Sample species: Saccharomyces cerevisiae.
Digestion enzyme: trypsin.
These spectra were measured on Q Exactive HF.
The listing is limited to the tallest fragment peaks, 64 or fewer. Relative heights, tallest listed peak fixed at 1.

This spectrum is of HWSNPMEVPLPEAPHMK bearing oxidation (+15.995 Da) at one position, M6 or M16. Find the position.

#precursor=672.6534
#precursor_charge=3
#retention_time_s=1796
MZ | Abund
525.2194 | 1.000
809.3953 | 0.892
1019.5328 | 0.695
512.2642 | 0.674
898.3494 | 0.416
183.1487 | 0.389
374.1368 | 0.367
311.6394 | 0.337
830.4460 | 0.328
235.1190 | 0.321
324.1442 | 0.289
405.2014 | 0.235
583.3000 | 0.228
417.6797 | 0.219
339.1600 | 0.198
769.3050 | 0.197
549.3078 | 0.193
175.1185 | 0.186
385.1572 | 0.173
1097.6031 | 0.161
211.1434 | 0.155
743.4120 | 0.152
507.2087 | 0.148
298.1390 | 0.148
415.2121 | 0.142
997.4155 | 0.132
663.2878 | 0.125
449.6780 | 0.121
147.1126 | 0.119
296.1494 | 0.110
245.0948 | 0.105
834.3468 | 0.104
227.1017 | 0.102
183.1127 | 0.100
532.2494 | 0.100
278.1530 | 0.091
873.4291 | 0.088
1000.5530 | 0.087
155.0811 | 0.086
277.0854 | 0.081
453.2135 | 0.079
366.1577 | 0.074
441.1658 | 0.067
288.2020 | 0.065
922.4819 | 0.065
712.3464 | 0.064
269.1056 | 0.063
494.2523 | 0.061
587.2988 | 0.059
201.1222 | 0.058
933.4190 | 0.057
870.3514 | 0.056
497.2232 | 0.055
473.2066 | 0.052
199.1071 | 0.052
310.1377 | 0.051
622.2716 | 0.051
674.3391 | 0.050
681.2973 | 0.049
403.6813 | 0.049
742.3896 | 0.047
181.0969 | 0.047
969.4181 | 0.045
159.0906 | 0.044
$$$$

The site is M6, and the peptide is written HWSNPM[+15.9949]EVPLPEAPHMK. The site that agrees with y(4) at 512.2642, y(7) at 809.3953 and y(9) at 1019.5328 is M6 and not M16.

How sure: very strong, 99%
Interpreted peaks:
147.1126	y(1)
278.1530	y(2)
415.2121	y(3)
512.2642	y(4)
583.3000	y(5)
712.3464	y(6)
809.3953	y(7)
405.2014	y(7)^2
922.4819	y(8)
1019.5328	y(9)
324.1442	b(2)
525.2194	b(4)
622.2716	b(5)
311.6394	b(5)^2
769.3050	b(6)
385.1572	b(6)^2
898.3494	b(7)
449.6780	b(7)^2
997.4155	b(8)
494.2523	y(4)-H2O
507.2087	b(4)-H2O
834.3468	b(7)-CH4SO
441.1658	b(7)-NH3^2
933.4190	b(8)-CH4SO
296.1494	a(2)
497.2232	a(4)
870.3514	a(7)
969.4181	a(8)
183.1487	int. PL-CO
199.1071	int. PE-CO
211.1434	int. PL
227.1017	int. PE
235.1190	int. PH
245.0948	int. PM[+15.9949]
269.1056	int. HM
277.0854	int. M[+15.9949]E
298.1390	int. PEA
366.1577	int. PHM
374.1368	int. PM[+15.9949]E
473.2066	int. PM[+15.9949]EV
532.2494	int. PEAPH
663.2878	int. PEAPHM
159.0906	imm W